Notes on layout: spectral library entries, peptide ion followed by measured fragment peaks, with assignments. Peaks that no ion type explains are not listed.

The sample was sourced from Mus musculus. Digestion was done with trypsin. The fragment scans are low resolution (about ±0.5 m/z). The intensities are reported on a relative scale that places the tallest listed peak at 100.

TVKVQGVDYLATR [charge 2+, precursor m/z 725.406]
173.07 | 46 a2
183.08 | 56 b2-H2O
201.14 | 23 b2
276.11 | 18 y2
370.10 | 14 y6^2+
410.27 | 36 b4-H2O or y7-H2O^2+
428.48 | 28 b4
606.35 | 19 y5-NH3
623.48 | 30 y5
625.72 | 67 y11^2+
837.41 | 12 y7
894.40 | 78 y8
1005.56 | 72 y9-NH3
1006.38 | 22 y9-NH3 iso1
1022.57 | 100 y9
1121.39 | 82 y10
1249.82 | 37 y11
How sure: 99%

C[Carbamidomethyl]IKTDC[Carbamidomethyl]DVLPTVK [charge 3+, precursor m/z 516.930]
129.08 | 44 y1-H2O
133.02 | 23 a1
147.14 | 29 y1
222.65 | 8 y4^2+
228.14 | 9 y2-H2O
229.08 | 10 y2-NH3
246.19 | 98 y2
274.14 | 13 b2
347.20 | 19 y3
402.26 | 12 b3
426.22 | 20 y4-H2O or y11^3+
444.26 | 100 y4
445.21 | 34 y4 iso1
447.19 | 16 b7^2+
503.23 | 7 b4
539.29 | 9 y5-H2O
557.32 | 42 y5
558.30 | 18 y5 iso1
618.27 | 15 b5
619.21 | 7 b5 iso1
656.41 | 13 y6
657.47 | 5 y6 iso1
771.46 | 9 y7
876.32 | 7 b7-NH3
893.34 | 32 b7
894.32 | 22 b7 iso1
992.46 | 8 b8
How sure: 99%

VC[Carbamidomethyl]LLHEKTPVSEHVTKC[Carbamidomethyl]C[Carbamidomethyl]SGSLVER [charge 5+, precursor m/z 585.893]
175.13 | 77 y1
232.11 | 39 a2
260.18 | 81 b2
403.26 | 73 y3
516.25 | 43 y4
603.32 | 58 y5
660.35 | 94 y6
661.30 | 48 y6 iso1
729.39 | 41 y7-H2O
747.36 | 100 y7
748.32 | 39 y7 iso1
766.22 | 38 b13^2+
767.33 | 83 y13^2+
814.20 | 42 y21^3+
875.38 | 51 y15^2+
907.42 | 83 y8
908.35 | 54 y8 iso1
1067.42 | 38 y9
How sure: 99%